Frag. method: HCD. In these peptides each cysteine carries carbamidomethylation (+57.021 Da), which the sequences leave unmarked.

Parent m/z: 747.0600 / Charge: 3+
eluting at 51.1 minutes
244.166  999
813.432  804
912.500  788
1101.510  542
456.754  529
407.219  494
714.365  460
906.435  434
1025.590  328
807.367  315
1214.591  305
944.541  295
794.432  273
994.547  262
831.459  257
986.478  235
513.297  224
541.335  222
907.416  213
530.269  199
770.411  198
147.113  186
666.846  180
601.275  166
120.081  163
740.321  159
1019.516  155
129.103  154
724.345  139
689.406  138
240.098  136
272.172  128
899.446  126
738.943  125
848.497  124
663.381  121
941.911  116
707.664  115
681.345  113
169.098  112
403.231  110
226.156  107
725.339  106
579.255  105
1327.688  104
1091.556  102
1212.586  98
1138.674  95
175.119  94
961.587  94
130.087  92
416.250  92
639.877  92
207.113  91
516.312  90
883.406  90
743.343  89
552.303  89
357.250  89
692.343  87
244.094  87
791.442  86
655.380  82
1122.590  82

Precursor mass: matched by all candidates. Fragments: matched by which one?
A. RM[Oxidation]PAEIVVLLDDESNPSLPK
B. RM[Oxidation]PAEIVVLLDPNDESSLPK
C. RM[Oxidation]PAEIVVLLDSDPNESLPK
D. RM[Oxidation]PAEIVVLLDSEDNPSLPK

Option: D; peptide: RM[Oxidation]PAEIVVLLDSEDNPSLPK. Ion matches (b and y): 18 for A, 16 for B, 17 for C and 20 for D.

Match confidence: almost certain
What each peak is: 147.11 y1 | 244.17 y2 | 357.25 y3 | 541.34 y5 | 655.38 y6 | 770.41 y7 | 899.45 y8 | 986.48 y9 | 1101.51 y10 | 1214.59 y11 | 1327.69 y12 | 601.28 b5 | 714.37 b6 | 813.43 b7 | 407.22 b7^2+ | 912.50 b8 | 456.75 b8^2+ | 1025.59 b9 | 513.30 b9^2+ | 1138.67 b10 | 129.10 y1-H2O | 130.09 y1-NH3 | 226.16 y2-H2O | 848.50 b8-CH4SO | 961.59 b9-CH4SO | 169.10 int(PA)